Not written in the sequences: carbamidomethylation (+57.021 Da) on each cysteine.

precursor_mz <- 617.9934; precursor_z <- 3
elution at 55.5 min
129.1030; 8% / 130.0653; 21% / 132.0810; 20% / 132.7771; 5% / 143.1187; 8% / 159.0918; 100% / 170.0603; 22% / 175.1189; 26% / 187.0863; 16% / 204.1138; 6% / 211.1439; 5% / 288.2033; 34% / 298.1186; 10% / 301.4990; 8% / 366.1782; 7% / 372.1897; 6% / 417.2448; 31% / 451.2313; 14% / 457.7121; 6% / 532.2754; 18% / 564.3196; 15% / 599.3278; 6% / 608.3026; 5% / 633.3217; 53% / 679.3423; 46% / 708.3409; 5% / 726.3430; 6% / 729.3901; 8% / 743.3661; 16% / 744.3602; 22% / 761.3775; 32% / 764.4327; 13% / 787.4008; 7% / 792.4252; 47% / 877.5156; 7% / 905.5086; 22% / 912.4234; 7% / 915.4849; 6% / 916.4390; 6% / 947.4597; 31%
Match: LAEHIDLIWQTDELR (0.99)
Modifications: none
Molecular formula: C83H130N22O26
Theoretical neutral mass: 1850.9527 Da
Precursor mass error: +3.1 ppm
Share of listed intensity explained: 74%
Bond coverage: 11 of 14
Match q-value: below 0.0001
Measured neutral mass: 1850.958 Da
Peak identities: {"imm(W)": 159.0918, "y5+": 633.3217, "b7+": 792.4252, "b6+": 679.3423, "y2+": 288.2033, "y6+": 761.3775, "y7+": 947.4597, "y3+": 417.2448, "y1+": 175.1189, "b8+": 905.5086, "y6-NH3+": 744.3602, "y4+": 532.2754, "y6-H2O+": 743.3661, "b5+": 564.3196, "b4+": 451.2313, "a7+": 764.4327, "internal HID": 366.1782, "a8+": 877.5156, "y6-H2O++": 372.1897}

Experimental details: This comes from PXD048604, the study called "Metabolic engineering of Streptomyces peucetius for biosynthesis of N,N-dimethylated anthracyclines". The sample under study is from Streptomyces peucetius subsp. caesius. Protease used: trypsin. Acquired on Q Exactive HF with HCD.